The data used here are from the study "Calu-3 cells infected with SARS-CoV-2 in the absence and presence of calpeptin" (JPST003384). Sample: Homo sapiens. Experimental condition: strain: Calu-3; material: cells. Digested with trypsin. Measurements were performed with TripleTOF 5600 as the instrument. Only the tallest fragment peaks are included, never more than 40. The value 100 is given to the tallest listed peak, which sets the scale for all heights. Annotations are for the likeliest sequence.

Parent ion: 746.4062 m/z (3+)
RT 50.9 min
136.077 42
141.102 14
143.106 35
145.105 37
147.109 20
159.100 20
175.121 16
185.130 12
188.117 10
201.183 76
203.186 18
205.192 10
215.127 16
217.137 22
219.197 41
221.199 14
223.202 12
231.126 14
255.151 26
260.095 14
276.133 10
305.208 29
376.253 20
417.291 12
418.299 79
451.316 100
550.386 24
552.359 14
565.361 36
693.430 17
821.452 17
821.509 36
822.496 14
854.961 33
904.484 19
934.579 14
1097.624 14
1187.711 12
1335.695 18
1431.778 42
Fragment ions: 451.316 is y1; 550.386 is y2; 418.299 is b1; 565.361 is b2; 693.430 is b3; 934.579 is b5; 1097.624 is b6; 136.077 is Y immonium
Proposed peptide: [+304.2054]-LFQQIYSDGSDEVK[+304.2054] (prob. 0.99)
Monoisotopic mass: 2236.1837 Da
Mass error: +5.8 ppm
Share of listed intensity explained: 32%
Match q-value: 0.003
Source protein: Protein SGT1 homolog (SUGT1, Q9Y2Z0)
Species: Homo sapiens
Measured neutral mass: 2236.197 Da